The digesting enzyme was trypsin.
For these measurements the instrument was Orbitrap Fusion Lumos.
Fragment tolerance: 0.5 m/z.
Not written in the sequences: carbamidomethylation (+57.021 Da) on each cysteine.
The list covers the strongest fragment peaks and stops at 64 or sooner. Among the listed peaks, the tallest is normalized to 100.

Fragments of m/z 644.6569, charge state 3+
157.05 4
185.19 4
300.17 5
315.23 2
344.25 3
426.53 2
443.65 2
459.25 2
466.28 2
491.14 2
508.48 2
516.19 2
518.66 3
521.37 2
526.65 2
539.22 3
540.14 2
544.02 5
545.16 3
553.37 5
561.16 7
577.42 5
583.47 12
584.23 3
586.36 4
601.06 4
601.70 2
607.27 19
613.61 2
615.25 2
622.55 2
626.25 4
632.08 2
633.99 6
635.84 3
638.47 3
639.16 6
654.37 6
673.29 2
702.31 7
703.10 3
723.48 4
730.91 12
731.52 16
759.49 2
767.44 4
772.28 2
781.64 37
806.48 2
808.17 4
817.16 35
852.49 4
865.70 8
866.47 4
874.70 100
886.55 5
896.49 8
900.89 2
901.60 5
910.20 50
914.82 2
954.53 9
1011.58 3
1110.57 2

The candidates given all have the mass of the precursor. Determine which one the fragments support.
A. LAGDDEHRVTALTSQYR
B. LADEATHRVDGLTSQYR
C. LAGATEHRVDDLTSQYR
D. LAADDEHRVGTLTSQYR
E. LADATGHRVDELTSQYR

Option E. Matched b and y ion counts: 10 for A, 11 for B, 9 for C, 11 for D and 18 for E.

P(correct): 0.99
Ion assignments: {"185.19": "b2", "300.17": "b3", "553.37": "y4", "583.47": "b11 2+ or y15 3+", "607.27": "y16 3+", "633.99": "y10 2+", "654.37": "y5", "702.31": "y11 2+", "730.91": "y12 2+", "767.44": "y6", "781.64": "y13 2+", "817.16": "y14 2+", "865.70": "y15-H2O 2+", "874.70": "y15 2+", "896.49": "y7", "910.20": "y16 2+", "1011.58": "y8", "1110.57": "y9"}